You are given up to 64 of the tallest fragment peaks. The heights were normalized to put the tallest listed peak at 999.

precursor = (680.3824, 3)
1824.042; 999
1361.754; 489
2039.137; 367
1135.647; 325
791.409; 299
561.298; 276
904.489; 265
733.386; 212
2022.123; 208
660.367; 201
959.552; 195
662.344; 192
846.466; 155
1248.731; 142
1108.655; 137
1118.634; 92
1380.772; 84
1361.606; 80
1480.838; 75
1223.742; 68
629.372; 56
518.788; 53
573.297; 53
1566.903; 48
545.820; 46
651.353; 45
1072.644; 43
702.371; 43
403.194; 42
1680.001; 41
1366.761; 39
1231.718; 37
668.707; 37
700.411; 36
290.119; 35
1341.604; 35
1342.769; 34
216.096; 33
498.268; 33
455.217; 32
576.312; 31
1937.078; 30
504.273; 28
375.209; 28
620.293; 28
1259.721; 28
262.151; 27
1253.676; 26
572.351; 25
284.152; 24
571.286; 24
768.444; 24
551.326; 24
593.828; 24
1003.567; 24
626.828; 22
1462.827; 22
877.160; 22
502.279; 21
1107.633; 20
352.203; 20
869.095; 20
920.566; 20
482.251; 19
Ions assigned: 216.096 b2, 455.217 b5-H2O, 502.279 y11^2, 504.273 y6, 518.788 b9^2, 561.298 y7, 660.367 y8, 768.444 b14^2, 791.409 y9, 904.489 y10, 1003.567 y11, 1118.634 b10-NH3, 1135.647 b10, 1231.718 b11-NH3, 1248.731 b11, 1361.754 b12-H2O, 1566.903 y15, 1680.001 y16, 1824.042 y18, 2039.137 prec
Rank 1: SQGSLVLHK[hydroxyisobutyryl]VIMVGSGGVGK
Assignment confidence: weak
Also possible: -
Measured neutral mass: 2038.125 Da

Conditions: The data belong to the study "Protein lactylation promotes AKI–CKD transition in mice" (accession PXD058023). Species sampled: Mus musculus. Enzymatic digestion was performed using trypsin. The mass spectrometer used for acquisition was timsTOF Pro. Peaks come from MaxQuant's processed lists, in which most multiply charged fragments are given as 1+.